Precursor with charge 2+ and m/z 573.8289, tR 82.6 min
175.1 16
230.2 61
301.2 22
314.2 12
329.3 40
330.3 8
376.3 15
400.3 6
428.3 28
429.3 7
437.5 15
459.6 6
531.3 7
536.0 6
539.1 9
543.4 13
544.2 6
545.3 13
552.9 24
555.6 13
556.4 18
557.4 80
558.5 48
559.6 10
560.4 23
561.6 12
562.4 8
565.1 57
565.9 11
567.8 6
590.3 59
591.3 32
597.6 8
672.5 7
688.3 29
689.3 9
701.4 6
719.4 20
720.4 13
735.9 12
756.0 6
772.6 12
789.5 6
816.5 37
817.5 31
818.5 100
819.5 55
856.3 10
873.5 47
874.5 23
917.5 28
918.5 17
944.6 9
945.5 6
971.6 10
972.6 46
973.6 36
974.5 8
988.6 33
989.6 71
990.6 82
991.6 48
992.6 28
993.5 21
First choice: (+229.16)-VVEMQGVR
Probability: 99%
Other contenders: none
Calculated monoisotopic mass: 1145.6430 Da; Precursor mass error: +0.2 ppm; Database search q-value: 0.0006; From protein: Dyslexia-associated protein KIAA0319-like protein (KIAA0319L, Q8IZA0); Species: Homo sapiens; Precursor neutral mass: 1145.643 Da
Peak assignments: y7 = 818.5 | b3 = 557.4 | y4 2+ = 230.2 | y5 = 590.3 | prec-H2O 2+ = 565.1 | y7 iso1 = 819.5 | b6 = 873.5 | b7 = 972.6 | b1 = 329.3 | b5 = 816.5 | b7 iso1 = 973.6 | b4 = 688.3 | b2 = 428.3 | b6 iso1 = 874.5 | a1 = 301.2 | y6 = 719.4 | y1 = 175.1 | y3-NH3 = 314.2 | b4 iso1 = 689.3 | a7 = 944.6 | b2 iso1 = 429.3 | y6-H2O = 701.4 | a2 = 400.3

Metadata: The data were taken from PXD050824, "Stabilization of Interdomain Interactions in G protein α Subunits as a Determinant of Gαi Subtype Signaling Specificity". Sample source (organism): Homo sapiens. Protease used: trypsin. Spectra were acquired by CID fragmentation; the instrument was Orbitrap Fusion. Fragment m/z values are accurate only to about 0.5.